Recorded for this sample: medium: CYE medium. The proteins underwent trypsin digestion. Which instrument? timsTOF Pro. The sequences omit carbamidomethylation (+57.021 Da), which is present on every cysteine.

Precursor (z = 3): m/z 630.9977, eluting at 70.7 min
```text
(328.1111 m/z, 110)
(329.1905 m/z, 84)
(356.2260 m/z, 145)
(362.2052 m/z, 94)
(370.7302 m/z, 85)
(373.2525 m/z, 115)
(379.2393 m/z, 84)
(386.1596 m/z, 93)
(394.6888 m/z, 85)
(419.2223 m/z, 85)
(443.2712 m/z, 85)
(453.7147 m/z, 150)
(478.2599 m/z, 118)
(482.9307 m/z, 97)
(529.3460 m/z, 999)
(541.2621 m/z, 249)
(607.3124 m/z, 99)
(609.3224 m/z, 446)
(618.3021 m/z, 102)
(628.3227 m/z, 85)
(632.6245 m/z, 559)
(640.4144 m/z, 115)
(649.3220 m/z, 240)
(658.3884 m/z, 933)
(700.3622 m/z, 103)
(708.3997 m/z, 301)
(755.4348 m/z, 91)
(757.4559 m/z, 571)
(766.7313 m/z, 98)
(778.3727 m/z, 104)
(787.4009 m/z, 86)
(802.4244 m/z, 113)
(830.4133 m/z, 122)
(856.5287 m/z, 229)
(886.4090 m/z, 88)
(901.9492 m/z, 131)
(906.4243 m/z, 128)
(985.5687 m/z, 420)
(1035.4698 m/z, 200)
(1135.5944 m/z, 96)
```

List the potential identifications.
  TFIATDQEEVVEGVVVR	secure, 99%

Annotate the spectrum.
y3-NH3 356.2260
b3 362.2052
y3 373.2525
y7^2 379.2393
y5 529.3460
b6 649.3220
y6 658.3884
y7 757.4559
y8 856.5287
b8 906.4243
y9 985.5687
b9 1035.4698

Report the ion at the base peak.
The m/z 529.3460 peak is y5, meaning the last 5 residues (GVVVR), charge 1+.

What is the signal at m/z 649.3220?
The identity of the m/z 649.3220 peak is b6: the first 6 residues (TFIATD), charge 1+.

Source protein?
30S ribosomal protein S1 (BKM63_18640, A0A1J7BQA8), residues 42 to 58 (not unique: other genes encoding it, 1).

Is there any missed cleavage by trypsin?
None were missed.